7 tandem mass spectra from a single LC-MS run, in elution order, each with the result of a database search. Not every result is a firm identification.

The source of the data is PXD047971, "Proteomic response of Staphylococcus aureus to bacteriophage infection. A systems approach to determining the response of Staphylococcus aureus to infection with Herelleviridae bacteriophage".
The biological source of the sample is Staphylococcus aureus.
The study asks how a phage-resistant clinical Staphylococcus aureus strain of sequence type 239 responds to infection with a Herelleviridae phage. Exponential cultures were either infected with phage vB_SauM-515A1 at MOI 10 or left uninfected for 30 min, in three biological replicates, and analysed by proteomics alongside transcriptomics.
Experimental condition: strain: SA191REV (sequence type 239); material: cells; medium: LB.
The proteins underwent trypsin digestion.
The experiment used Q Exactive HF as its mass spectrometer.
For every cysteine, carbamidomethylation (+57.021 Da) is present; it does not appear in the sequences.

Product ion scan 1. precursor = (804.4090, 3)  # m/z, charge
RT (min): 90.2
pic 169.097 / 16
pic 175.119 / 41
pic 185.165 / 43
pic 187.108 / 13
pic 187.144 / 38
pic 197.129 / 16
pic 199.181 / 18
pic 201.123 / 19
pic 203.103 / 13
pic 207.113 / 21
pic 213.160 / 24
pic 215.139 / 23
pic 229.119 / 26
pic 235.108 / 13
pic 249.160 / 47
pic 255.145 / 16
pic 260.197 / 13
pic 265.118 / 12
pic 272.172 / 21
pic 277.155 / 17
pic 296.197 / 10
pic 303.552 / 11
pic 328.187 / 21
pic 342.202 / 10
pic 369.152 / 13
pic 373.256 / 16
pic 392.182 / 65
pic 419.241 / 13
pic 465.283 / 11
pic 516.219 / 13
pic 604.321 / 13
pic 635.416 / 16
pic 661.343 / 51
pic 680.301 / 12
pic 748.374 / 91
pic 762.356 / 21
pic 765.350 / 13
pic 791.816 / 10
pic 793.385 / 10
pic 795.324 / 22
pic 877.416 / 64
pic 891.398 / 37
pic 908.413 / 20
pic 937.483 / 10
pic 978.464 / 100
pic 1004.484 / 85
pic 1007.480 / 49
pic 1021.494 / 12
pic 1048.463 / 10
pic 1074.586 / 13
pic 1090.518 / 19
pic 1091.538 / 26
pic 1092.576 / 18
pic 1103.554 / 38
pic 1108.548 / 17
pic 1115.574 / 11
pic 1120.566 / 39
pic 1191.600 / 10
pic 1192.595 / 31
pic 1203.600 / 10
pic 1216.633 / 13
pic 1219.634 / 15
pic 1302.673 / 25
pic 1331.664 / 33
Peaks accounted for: 175.12 (y1+), 185.17 (a2+), 187.14 (internal TI-CO), 197.13 (internal TI-H2O), 201.12 (internal VT), 213.16 (b2+), 215.14 (internal TI), 229.12 (internal LD), 255.15 (y2-NH3+), 272.17 (y2+), 328.19 (b3+), 342.20 (internal ELV), 419.24 (y3+), 604.32 (y5+), 661.34 (y6+), 748.37 (y7+), 765.35 (b7+), 877.42 (y8+), 978.46 (y9+), 1007.48 (b9+), 1092.58 (a10+), 1120.57 (b10+), 1192.60 (y11+), 1219.63 (b11+), 1302.67 (b12-H2O+)
Candidate: VLDN(deam)GQHLELVTITESGGQFPR (prob. 0.85) or VLDNGQ(deam)HLELVTITESGGQFPR (prob. 0.10)
The doubt is over which residue is modified.
PTMs: deamidation on N4; Intensity explained: 51%; Backbone bonds with an ion: 14 of 21; Organism: Staphylococcus aureus

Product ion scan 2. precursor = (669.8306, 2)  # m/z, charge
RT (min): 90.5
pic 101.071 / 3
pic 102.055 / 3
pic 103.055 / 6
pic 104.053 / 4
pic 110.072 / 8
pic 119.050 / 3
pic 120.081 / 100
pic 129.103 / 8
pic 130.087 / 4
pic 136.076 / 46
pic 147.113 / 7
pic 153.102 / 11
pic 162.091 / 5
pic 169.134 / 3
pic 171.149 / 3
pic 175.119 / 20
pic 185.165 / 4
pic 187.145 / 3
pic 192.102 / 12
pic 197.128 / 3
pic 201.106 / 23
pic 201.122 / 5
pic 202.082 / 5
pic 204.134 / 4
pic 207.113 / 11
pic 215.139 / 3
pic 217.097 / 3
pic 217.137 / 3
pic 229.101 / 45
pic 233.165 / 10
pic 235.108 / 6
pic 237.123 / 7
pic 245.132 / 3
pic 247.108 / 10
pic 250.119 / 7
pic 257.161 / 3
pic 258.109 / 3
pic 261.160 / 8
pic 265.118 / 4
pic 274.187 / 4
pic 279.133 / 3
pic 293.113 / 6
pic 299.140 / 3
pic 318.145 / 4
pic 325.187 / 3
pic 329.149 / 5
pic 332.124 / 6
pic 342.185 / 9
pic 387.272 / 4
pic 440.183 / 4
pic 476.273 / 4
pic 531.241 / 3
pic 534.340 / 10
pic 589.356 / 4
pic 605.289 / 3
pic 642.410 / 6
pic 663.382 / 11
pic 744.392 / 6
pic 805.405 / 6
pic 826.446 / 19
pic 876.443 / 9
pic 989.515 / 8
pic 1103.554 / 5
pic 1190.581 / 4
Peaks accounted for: 102.06 (Imm-E), 120.08 (Imm-F), 136.08 (Imm-Y), 175.12 (y1+), 202.08 (internal SN), 207.11 (a2+), 217.10 (b2-H2O+), 233.17 (internal FL-CO), 235.11 (b2+), 257.16 (y2-NH3+), 261.16 (internal FL), 265.12 (internal YE-CO), 274.19 (y2+), 293.11 (internal YE), 332.12 (b3-NH3+), 387.27 (y3+), 440.18 (internal YEF), 534.34 (y4+), 663.38 (y5+), 826.45 (y6+), 989.52 (y7+), 1103.55 (y8+), 1190.58 (y9+)
Candidate: FSNYYEFLVR with an M+1 precursor (prob. 0.99)
PTMs: none; Intensity explained: 53%; Backbone bonds with an ion: 9 of 9

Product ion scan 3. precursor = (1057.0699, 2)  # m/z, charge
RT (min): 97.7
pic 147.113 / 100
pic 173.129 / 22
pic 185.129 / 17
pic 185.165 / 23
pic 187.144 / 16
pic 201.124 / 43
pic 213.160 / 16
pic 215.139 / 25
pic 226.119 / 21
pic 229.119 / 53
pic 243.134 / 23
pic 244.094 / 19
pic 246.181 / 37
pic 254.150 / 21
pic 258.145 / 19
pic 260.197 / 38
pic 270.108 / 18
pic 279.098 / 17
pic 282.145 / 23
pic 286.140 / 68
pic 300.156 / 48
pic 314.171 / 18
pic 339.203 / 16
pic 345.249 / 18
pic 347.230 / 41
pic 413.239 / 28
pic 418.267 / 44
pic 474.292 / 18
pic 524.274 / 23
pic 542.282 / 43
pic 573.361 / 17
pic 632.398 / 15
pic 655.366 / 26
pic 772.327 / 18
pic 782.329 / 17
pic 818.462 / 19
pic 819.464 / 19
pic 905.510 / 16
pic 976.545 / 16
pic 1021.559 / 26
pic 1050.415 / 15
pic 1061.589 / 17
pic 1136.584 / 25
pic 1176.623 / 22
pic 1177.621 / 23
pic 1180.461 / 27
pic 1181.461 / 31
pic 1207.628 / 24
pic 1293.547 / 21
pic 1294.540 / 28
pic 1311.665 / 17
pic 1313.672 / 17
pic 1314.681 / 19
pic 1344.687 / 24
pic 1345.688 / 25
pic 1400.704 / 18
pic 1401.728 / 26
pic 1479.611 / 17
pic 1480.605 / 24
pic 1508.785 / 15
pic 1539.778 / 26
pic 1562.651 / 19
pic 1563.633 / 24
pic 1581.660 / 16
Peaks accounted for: 147.11 (y1+), 201.12 (a2+), 229.12 (b2+), 244.09 (internal AN(deam)G), 246.18 (y2+), 282.15 (b3-H2O+), 286.14 (internal N(deam)GI), 300.16 (b3+), 314.17 (internal ALE), 345.25 (y3+), 413.24 (b4+), 474.29 (y4+), 524.27 (b5-H2O+), 542.28 (b5+), 573.36 (y5+), 655.37 (b6+), 905.51 (b8+), 976.55 (b9+), 1021.56 (y9+), 1136.58 (y10+), 1207.63 (y11+), 1344.69 (y12+), 1345.69 (y12+ M+1), 1539.78 (b14+)
Candidate: EVALEILHAN(deam)GIYDVEVVK with an M+1 precursor (prob. 0.90)
PTMs: deamidation on N10; Intensity explained: 47%; Backbone bonds with an ion: 14 of 18

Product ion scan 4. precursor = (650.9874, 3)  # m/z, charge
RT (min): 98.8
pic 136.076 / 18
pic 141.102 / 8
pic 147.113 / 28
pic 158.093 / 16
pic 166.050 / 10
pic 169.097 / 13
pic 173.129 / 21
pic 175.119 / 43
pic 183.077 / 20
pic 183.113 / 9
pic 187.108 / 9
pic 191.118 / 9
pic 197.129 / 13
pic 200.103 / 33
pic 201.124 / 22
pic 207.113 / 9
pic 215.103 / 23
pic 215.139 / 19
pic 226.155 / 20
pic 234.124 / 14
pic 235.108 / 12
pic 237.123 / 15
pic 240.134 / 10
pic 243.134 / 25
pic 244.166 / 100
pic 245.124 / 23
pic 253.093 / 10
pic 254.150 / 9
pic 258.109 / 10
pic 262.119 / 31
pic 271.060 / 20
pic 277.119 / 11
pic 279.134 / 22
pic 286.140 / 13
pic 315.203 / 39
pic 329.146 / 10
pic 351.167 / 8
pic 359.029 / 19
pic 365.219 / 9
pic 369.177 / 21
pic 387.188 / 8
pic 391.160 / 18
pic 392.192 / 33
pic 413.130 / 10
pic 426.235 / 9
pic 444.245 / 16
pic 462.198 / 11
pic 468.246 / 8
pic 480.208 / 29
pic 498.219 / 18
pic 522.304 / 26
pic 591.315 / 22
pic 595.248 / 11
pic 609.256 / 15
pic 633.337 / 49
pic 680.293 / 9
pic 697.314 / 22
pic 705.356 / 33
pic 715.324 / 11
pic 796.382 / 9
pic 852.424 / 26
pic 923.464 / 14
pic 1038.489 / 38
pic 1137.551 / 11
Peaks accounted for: 147.11 (y1+), 183.08 (b2-NH3+), 200.10 (b2+), 226.16 (y2-H2O+), 244.17 (y2+), 286.14 (internal N(deam)GL), 315.20 (y3+), 329.15 (b3+), 387.19 (internal N(deam)GLT), 391.16 (internal NFE), 426.24 (y4-H2O+), 444.25 (y4+), 462.20 (internal NFEA), 591.32 (y5+), 697.31 (b7-H2O+), 705.36 (y6+), 715.32 (b7+), 796.38 (b8-H2O+), 852.42 (y7+), 923.46 (y8+), 1038.49 (y9+), 1137.55 (y10+)
Candidate: AQEN(deam)GLTVVDAFNFEAPK (prob. 0.95)
PTMs: deamidation on N4; Intensity explained: 41%; Backbone bonds with an ion: 13 of 17; Organism: Staphylococcus aureus

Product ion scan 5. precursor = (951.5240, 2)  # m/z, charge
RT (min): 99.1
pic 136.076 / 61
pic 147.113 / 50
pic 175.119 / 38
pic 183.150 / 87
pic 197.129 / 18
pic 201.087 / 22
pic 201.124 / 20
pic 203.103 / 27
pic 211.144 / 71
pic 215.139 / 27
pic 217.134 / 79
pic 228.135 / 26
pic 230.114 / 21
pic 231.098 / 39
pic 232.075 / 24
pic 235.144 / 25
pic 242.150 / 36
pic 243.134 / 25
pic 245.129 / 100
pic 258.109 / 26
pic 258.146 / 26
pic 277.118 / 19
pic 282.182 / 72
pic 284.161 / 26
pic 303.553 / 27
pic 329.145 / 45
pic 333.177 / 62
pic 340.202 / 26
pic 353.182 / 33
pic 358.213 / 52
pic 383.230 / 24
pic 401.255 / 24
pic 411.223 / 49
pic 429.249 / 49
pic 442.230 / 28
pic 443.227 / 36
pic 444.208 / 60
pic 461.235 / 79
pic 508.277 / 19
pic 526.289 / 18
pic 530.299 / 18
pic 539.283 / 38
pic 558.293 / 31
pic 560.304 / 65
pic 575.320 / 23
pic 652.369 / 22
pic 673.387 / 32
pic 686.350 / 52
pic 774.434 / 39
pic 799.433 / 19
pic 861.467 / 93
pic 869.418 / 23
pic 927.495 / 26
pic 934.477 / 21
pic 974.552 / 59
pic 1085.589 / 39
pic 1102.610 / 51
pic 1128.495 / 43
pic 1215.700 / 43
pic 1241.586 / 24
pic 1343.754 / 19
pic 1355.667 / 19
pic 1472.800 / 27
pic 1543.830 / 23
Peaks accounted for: 147.11 (y1+), 183.15 (internal PL-CO), 197.13 (internal TL-H2O), 201.09 (internal AE), 201.12 (internal IS), 211.14 (internal PL), 215.14 (internal TL), 217.13 (a2+), 228.14 (internal VQ), 230.11 (internal EQ-CO), 242.15 (internal QI), 245.13 (b2+), 258.11 (internal EQ), 258.15 (y2-H2O+), 282.18 (internal PLA), 329.15 (internal AEQ), 333.18 (y3+), 340.20 (b3-H2O+), 358.21 (b3+), 401.26 (a4+), 411.22 (internal PLAE), 429.25 (b4+), 442.23 (internal LAEQ), 443.23 (y4-H2O+), 444.21 (y4-NH3+), 461.24 (y4+), 530.30 (a5+), 539.28 (internal PLAEQ), 558.29 (b5+), 560.30 (y5+), 652.37 (internal PLAEQI), 673.39 (y6+), 686.35 (b6+), 774.43 (y7+), 799.43 (b7+), 861.47 (y8+), 927.50 (b8+), 974.55 (y9+), 1085.59 (y10-NH3+), 1102.61 (y10+), 1215.70 (y11+), 1343.75 (y12+), 1472.80 (y13+), 1543.83 (y14+)
Candidate: FPLAEQIQISTLVQGEK with an M+1 precursor (prob. 0.99)
PTMs: none; Intensity explained: 77%; Backbone bonds with an ion: 14 of 16; Organism: Staphylococcus aureus

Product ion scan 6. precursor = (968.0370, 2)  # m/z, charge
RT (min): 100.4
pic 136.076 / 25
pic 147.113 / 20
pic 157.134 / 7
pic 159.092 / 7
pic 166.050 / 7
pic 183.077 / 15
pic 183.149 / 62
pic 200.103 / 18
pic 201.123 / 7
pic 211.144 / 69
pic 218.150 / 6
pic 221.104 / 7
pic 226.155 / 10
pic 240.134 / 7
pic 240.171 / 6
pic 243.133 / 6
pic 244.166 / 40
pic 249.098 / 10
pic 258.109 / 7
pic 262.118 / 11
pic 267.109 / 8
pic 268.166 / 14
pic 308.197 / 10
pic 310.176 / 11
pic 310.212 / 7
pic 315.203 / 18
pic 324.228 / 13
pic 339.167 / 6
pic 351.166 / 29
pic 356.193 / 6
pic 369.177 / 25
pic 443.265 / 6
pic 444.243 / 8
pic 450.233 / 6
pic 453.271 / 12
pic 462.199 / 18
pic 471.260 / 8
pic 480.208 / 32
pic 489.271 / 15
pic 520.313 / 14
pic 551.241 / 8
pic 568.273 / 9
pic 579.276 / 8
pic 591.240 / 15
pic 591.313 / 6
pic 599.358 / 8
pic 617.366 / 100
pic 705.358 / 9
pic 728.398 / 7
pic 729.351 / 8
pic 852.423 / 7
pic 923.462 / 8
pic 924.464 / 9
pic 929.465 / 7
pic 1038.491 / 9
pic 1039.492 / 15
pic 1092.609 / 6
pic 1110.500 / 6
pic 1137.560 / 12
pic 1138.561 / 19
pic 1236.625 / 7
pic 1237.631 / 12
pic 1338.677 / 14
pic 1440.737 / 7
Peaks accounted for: 136.08 (Imm-Y), 147.11 (y1+), 183.15 (a2+), 211.14 (b2+), 258.11 (internal EAG), 308.20 (internal PPL), 310.18 (y2+), 324.23 (b3+), 453.27 (b4+), 471.26 (internal PPLY), 520.31 (y4+), 617.37 (y5+), 728.40 (y6-NH3+), 1092.61 (y9+)
Candidate: PLIEAGYVYIAQPPLYK (prob. 0.99)
PTMs: none; Intensity explained: 39%; Backbone bonds with an ion: 8 of 16

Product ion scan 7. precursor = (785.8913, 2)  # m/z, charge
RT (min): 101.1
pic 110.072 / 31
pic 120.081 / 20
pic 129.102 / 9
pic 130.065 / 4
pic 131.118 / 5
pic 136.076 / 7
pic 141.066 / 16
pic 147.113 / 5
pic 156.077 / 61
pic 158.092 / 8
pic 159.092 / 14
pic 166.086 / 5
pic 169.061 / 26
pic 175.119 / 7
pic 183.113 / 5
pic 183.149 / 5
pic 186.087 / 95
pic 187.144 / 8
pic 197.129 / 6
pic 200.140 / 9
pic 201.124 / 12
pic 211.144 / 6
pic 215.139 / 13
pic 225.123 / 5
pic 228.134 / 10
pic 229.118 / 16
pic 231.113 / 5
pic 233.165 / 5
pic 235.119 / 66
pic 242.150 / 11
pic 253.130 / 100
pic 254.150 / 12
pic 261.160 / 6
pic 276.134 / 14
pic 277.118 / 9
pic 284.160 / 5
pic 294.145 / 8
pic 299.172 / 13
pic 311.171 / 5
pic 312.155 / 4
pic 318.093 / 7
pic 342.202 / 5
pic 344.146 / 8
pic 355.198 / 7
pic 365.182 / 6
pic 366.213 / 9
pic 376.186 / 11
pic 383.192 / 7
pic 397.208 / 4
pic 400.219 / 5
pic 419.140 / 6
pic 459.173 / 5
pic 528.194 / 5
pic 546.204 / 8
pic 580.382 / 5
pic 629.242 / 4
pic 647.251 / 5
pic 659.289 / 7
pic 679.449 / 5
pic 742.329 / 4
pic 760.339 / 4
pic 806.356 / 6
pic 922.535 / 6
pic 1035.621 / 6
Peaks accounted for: 110.07 (Imm-H), 120.08 (Imm-F), 156.08 (y1+), 158.09 (a2+), 169.06 (b2-NH3+), 183.15 (internal IP-CO), 186.09 (b2+), 187.14 (internal LT-CO), 197.13 (internal LT-H2O), 200.14 (internal NL-CO), 201.12 (internal DI-CO), 211.14 (internal IP), 215.14 (internal LT), 228.13 (internal NL), 229.12 (internal DI), 233.17 (internal LF-CO), 235.12 (y2-H2O+), 253.13 (y2+), 261.16 (internal LF), 299.17 (b3+), 318.09 (internal SDD), 342.20 (internal IDL), 344.15 (internal DDI), 366.21 (y3+), 376.19 (internal DLF), 383.19 (b4-NH3+), 400.22 (b4+), 419.14 (internal TSDD), 459.17 (internal DDID)
Candidate: ANLTSDDIDLFIPH (prob. 0.80) or something else (prob. 0.20)